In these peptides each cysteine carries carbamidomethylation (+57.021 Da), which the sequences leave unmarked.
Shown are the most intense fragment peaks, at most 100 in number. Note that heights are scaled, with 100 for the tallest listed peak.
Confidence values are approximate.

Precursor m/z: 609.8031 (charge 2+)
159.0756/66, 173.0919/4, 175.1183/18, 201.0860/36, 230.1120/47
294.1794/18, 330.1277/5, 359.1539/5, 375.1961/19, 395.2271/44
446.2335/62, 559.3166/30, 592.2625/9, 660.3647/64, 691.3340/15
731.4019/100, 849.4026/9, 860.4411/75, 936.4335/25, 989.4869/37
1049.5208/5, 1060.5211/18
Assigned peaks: 159.0756 b_2; 173.0919 int AT; 175.1183 y_1; 201.0860 int AE; 230.1120 b_3; 330.1277 int AEE; 359.1539 b_4; 375.1961 y_3; 446.2335 y_4; 559.3166 y_5; 660.3647 y_6; 731.4019 y_7; 860.4411 y_8; 989.4869 y_9; 1060.5211 y_10
Proposed sequence: SAAEEATLAAER
P(correct): 99%
PTMs: none; Error: +2.3 ppm; Matched intensity: 83%; Bond coverage: 9 of 11; Precursor neutral mass: 1217.592 Da

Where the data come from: The proteins had been digested by trypsin. The experiment used Q Exactive as its mass spectrometer.